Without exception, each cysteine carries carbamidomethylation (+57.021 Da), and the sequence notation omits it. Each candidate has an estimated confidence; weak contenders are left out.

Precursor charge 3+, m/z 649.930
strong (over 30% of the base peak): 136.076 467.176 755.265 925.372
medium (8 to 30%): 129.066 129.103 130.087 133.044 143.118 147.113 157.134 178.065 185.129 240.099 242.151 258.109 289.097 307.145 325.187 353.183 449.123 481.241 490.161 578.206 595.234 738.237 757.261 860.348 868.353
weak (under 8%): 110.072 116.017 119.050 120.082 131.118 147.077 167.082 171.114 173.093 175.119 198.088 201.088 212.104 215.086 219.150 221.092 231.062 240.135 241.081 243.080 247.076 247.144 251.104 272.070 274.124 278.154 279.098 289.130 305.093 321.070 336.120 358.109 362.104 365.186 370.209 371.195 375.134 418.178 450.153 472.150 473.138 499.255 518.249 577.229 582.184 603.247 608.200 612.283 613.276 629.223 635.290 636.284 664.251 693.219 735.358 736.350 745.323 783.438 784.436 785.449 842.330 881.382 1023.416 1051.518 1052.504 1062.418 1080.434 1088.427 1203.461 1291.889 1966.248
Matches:
- EQIQMDDYGLCQCCK, 99%
Chemical formula: C77H122N22O29S4; Monoisotopic mass: 1946.7631 Da; Explained intensity: 73%; Bond coverage: 12 of 14; Taxon: Homo sapiens; Stretches of unproven order: E1-Q2, M5-D6
Annotated peaks:
* 129.103 = y1-H2O
* 130.087 = y1-NH3
* 133.044 = Imm-C(cam)
* 136.076 = Imm-Y
* 143.118 = int. GL-CO
* 147.113 = y1
* 171.114 = int. GL
* 221.092 = int. YG
* 231.062 = int. DD
* 240.099 = b2-H2O
* 241.081 = b2-NH3
* 242.151 = int. QI
* 247.076 = int. MD
* 251.104 = int. DY-CO
* 258.109 = b2
* 274.124 = int. LC
* 279.098 = int. DY
* 289.097 = int. CQ
* 307.145 = y2
* 321.070 = int. CC
* 336.120 = int. DYG
* 353.183 = b3-H2O
* 362.104 = int. MDD
* 370.209 = int. QIQ
* 371.195 = b3
* 375.134 = int. QMD
* 450.153 = y3-NH3
* 467.176 = y3
* 481.241 = b4-H2O
* 490.161 = int. QMDD
* 499.255 = b4
* 578.206 = y4-NH3
* 595.234 = y4
* 612.283 = b5-H2O
* 738.237 = y5-NH3
* 745.323 = b6
* 755.265 = y5
* 842.330 = b7-H2O
* 860.348 = b7
* 868.353 = y6
* 925.372 = y7
* 1023.416 = b8
* 1062.418 = b9-H2O
* 1080.434 = b9
* 1088.427 = y8
* 1203.461 = y9

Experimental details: Material from Homo sapiens was analysed. Sample details: strain: HEK293T; material: cells; method: Q Exactive, data-dependent MS/MS. Enzyme used for proteolysis: trypsin. Frag. method: HCD.